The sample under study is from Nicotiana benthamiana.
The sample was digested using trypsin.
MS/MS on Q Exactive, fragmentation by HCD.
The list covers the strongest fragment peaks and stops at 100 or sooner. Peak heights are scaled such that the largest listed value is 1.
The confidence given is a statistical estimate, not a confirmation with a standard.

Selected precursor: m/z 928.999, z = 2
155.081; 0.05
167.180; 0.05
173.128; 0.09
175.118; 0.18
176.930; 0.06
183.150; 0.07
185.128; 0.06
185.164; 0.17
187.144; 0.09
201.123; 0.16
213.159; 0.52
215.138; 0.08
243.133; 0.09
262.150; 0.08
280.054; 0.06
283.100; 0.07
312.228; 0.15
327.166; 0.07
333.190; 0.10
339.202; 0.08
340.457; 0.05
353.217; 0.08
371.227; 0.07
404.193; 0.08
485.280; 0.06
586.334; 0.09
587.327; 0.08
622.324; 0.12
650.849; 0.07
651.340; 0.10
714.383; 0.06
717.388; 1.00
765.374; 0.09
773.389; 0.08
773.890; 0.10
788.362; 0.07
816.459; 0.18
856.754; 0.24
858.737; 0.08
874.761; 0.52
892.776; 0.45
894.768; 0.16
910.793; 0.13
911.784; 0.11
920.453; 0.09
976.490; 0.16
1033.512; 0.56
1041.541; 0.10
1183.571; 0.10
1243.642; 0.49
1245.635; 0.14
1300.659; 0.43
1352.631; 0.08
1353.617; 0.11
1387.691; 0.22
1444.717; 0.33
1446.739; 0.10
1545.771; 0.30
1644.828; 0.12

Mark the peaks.
* 175.118 = y1 +R
* 262.150 = y2 +S
* 333.190 = y3 +A
* 717.388 = y7
* 816.459 = y8 +V
* 976.490 = y9 +C(+57.02)
* 1033.512 = y10 +G
* 1243.642 = y12 +PL
* 622.324 = y12++
* 1300.659 = y13 +G
* 1387.691 = y14 +S
* 1444.717 = y15 +G
* 1545.771 = y16 +T
* 773.389 = y16++
* 1644.828 = y17 +V
* 213.159 = b2 +VL
* 312.228 = b3 +V
* 1041.541 = b11
* 185.164 = a2
* 155.081 = internal GP
* 173.128 = internal VT-CO
* 185.128 = internal LA
* 201.123 = internal VT
* 371.227 = internal LVTG
* 773.890 = y16++ isotope

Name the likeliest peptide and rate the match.
VLVTGSGPLGC(+57.02)VPSSLASR
P(correct): 0.99
Lower-ranked matches: nothing close

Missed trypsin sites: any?
The peptide contains none.